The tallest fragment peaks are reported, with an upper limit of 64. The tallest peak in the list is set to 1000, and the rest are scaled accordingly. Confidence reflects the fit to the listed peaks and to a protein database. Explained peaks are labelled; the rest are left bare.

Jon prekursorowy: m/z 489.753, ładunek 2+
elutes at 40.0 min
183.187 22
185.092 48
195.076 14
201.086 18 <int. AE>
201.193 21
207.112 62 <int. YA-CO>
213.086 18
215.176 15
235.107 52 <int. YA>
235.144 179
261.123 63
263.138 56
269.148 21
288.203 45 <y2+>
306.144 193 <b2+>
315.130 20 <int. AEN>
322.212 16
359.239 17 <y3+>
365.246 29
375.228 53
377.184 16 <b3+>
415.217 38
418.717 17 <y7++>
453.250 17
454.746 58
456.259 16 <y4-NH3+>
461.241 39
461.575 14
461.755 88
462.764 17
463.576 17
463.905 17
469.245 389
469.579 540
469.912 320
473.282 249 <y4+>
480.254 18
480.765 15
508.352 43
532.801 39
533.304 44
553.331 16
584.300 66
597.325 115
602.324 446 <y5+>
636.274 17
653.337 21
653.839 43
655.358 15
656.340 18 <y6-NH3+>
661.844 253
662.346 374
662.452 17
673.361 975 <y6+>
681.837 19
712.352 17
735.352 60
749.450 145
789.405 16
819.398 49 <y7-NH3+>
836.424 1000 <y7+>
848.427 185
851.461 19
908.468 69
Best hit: [Carbamyl]-VYAENAIR
Estimated confidence: near certain
Theoretical neutral mass: 977.4930 Da
Share of listed intensity explained: 46%
Bond coverage: 6 of 7
From protein: Charged multivesicular body protein 1a (CHMP1A, Q9HD42)
Species: Homo sapiens
Neutral mass: 977.491 Da
Stretches of unproven order: I7-R8

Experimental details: The material is from Homo sapiens. Proteolytic enzyme: trypsin. Fragmentation type: HCD.